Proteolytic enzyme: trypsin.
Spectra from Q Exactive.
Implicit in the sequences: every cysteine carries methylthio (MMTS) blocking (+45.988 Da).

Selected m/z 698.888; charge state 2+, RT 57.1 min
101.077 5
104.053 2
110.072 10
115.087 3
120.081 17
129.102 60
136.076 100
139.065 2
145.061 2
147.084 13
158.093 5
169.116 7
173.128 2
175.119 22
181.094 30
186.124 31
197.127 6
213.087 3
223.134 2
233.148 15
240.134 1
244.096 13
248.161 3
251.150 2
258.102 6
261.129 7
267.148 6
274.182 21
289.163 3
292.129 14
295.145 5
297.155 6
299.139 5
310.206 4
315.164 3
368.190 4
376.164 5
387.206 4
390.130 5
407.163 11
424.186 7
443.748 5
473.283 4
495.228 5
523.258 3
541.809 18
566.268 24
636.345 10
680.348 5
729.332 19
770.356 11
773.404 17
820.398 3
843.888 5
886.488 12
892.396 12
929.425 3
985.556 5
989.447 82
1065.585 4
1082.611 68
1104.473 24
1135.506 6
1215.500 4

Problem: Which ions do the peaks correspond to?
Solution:
y1 +R 175.12
y4 +ANI 473.28
y5 +Y 636.35
y6 +H 773.40
y6²⁺ 387.21
y7 +L 886.49
y7²⁺ 443.75
y8 +V 985.56
y9 +P 1082.61
y9²⁺ 541.81
b3 +[Acetyl]-SGK 315.16
y1-NH3 158.09
y9-NH3 1065.59
b3-H2O 297.16
imm H 110.07
imm Y 136.08

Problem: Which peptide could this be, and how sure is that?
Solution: [Acetyl]-SGKPVLHYANIR
Confidence: 90%
Also possible: SGK[Acetyl]PVLHYANIR (5%)
The peaks do not settle the modification site.